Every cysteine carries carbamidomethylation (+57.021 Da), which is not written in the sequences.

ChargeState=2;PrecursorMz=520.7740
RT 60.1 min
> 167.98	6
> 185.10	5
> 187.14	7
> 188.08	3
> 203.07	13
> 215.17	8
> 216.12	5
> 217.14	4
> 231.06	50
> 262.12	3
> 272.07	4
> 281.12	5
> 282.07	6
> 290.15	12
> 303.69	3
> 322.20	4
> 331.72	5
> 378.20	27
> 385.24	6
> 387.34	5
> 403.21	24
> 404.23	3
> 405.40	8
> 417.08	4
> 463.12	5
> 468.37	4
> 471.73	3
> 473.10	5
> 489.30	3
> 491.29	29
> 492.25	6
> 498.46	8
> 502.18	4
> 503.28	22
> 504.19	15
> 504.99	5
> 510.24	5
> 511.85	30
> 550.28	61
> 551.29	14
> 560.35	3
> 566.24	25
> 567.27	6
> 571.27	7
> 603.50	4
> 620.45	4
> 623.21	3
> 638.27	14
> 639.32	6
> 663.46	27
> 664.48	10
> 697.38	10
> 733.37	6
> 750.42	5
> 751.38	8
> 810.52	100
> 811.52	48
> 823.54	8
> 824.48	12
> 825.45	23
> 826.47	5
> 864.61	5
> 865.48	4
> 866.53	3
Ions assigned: y2 +DR (290.15), y3 +L (403.21), y4 +F (550.28), y5 +L (663.46), y6 +F (810.52), b2 +TE (231.06), b3 +F (378.20), b4 +L (491.29), b5 +F (638.27), b6 +L (751.38), y3-H2O (385.24), b6-H2O (733.37), a2 (203.07), prec-H2O++ (511.85), y3 13C (404.23), b4 13C (492.25), y4 13C (551.29), b5 13C (639.32), y5 13C (664.48), y6 13C (811.52)
Ranking: {"TEFLFLDR": "very strong"}
Modifications: none
Elemental formula: C49H73N11O14
Theoretical neutral mass: 1039.5338 Da

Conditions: Sampled organism(s): Cutibacterium granulosum DSM 20700. Protein cleavage by trypsin. The fragmentation method was CID, and the measurements were made on Orbitrap Fusion Lumos. Low-resolution MS/MS; allow 0.5 m/z on fragment masses.